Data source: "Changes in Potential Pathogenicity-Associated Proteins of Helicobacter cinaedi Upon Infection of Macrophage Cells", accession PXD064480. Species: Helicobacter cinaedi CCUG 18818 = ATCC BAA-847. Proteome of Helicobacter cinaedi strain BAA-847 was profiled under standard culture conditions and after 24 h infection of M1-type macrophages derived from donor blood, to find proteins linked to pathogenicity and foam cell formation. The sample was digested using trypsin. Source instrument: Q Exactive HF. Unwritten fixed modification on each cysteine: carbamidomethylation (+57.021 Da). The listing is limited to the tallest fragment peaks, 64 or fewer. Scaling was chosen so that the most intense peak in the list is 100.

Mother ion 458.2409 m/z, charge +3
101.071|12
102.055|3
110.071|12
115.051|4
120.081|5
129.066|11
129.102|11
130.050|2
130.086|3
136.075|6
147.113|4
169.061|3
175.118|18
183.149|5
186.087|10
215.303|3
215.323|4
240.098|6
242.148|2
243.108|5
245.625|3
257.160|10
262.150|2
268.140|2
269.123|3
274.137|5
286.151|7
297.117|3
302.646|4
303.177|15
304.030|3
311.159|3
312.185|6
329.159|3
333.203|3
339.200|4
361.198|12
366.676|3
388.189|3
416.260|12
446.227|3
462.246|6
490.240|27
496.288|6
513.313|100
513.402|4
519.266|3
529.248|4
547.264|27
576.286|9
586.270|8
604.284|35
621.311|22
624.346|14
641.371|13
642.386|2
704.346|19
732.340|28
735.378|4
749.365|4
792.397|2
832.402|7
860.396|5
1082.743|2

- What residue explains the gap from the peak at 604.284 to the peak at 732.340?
  The difference is 128.056, which corresponds to glutamine (Q), residue mass 128.059.

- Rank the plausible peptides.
  RGFEGGQQPLQR
Confidence in the match: 0.99

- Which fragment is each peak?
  [(513.31, "y4"), (604.28, "b6"), (732.34, "b7"), (547.26, "b5"), (490.24, "b4"), (704.35, "a7"), (175.12, "y1"), (303.18, "y2"), (624.35, "y5-NH3"), (641.37, "y5"), (361.20, "b3"), (101.07, "imm Q"), (416.26, "y3"), (257.16, "y4++"), (186.09, "int(GQ)"), (576.29, "a6"), (586.27, "b6-H2O"), (286.15, "y2-NH3"), (832.40, "a8"), (496.29, "y4-NH3"), (462.25, "a4"), (120.08, "imm F"), (860.40, "b8"), (274.14, "b5++"), (243.11, "int(GGQ)"), (302.65, "b6++"), (115.05, "int(GG)"), (339.20, "int(QPL)"), (529.25, "b5-H2O"), (102.06, "imm E"), (366.68, "b7++"), (519.27, "a5"), (333.20, "a3"), (245.63, "b4++"), (242.15, "int(LQ)")]

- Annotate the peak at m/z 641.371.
  The ion y5 gives the peak at m/z 641.371; it corresponds to the last 5 residues (QPLQR), charge 1+.

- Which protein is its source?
  Large ribosomal subunit protein uL15 (rplO, A0AAI8MLQ6), residues 47 to 58.

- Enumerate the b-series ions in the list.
  b3, b4, b5, b6, b7 and b8.